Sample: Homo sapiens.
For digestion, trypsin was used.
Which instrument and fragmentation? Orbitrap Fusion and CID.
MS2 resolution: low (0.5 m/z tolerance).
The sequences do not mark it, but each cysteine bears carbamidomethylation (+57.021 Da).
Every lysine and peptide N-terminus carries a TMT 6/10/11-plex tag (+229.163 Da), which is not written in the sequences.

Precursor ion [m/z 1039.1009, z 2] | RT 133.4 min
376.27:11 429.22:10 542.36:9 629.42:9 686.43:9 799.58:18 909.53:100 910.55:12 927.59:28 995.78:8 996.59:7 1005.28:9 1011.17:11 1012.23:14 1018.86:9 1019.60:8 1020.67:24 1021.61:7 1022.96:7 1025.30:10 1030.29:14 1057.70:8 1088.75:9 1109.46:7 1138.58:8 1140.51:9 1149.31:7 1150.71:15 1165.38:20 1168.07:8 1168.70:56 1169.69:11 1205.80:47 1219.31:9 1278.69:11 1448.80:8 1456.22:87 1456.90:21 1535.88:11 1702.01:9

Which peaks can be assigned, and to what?
376.27 = y1 +K; 909.53 = y5; 1150.71 = y7 +LQ; 1278.69 = y8 +Q; 1448.80 = y10 +GL; 1535.88 = y11 +S; 429.22 = b2 +AQ; 542.36 = b3 +L; 629.42 = b4 +S; 686.43 = b5 +G; 799.58 = b6 +L; 927.59 = b7 +Q; 1168.70 = b9 +LQ; 1702.01 = b13; 1019.60 = y6-H2O; 1030.29 = p-H2O++; 1169.69 = b9 iso1

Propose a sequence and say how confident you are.
AQLSGLQLQPCLYK, probability 99%

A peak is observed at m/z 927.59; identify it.
m/z 927.59 is b7: the first 7 residues (AQLSGLQ), charge 1+.

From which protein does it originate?
Ribosomal RNA-processing protein 8 (RRP8, O43159), residues 441 to 454.

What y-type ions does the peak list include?
y1, y5, y7, y8, y10 and y11.

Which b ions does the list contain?
b2, b3, b4, b5, b6, b7, b9 and b13.